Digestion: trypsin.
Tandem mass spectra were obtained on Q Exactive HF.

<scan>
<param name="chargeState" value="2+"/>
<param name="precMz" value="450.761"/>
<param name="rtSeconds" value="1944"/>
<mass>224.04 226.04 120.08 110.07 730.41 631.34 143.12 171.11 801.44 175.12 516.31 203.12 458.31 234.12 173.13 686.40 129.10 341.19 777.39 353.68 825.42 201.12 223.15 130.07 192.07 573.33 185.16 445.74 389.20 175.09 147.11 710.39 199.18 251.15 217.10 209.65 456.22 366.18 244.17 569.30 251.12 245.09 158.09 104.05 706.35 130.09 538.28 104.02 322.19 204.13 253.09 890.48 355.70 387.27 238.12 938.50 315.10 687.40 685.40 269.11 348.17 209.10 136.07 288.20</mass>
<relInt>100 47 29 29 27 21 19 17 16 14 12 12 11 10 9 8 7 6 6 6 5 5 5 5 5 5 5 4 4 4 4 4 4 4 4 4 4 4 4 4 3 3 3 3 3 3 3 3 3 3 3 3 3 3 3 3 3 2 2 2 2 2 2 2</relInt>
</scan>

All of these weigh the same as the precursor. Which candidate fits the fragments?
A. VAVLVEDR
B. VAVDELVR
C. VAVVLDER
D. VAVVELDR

Which one? B, VAVDELVR.

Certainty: almost certain
What each peak is:
mz,ion
730.41,y6
631.34,y5
143.12,a2
171.11,b2
801.44,y7
175.12,y1
516.31,y4
158.09,y1-NH3
387.27,y3